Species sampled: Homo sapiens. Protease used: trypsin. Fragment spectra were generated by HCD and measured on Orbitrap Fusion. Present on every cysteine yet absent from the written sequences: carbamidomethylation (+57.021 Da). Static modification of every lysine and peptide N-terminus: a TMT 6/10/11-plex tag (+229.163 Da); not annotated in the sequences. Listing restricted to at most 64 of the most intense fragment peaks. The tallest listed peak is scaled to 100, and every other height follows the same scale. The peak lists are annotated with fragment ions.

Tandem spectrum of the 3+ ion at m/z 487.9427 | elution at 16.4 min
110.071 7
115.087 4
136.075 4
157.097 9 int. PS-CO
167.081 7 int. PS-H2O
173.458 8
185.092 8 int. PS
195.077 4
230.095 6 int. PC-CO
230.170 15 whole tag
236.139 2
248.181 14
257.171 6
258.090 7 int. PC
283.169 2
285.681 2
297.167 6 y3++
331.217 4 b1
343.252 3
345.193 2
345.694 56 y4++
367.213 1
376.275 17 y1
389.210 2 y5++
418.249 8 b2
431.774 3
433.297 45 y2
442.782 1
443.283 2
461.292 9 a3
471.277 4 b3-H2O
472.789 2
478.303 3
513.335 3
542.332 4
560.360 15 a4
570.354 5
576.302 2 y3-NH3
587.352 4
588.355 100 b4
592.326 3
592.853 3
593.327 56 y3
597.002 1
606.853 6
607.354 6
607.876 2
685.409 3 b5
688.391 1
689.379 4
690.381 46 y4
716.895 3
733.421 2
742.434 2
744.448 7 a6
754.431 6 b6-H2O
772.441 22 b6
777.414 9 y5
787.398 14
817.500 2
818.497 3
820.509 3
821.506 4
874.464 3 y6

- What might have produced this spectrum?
    TSAVPSPCGK 99%

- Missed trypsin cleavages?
  The peptide contains none.